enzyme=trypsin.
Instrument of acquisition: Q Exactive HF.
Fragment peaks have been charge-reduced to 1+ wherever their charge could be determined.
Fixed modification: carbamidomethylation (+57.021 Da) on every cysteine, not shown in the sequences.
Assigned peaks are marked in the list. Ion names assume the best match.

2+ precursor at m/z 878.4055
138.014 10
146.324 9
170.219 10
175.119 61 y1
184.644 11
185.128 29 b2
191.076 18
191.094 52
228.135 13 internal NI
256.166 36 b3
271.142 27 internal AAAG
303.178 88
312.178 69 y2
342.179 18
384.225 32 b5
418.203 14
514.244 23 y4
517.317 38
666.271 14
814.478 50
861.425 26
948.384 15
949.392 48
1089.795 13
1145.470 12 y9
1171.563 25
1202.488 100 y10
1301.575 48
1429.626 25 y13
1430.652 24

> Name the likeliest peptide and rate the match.
IAAAGAVGCNIEDSDHR - high

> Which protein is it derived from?
Carboxyvinyl-carboxyphosphonate phosphorylmutase (bcpA2, A0ABY3Z1U3), residues 98 to 114.

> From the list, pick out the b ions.
b2, b3 and b5.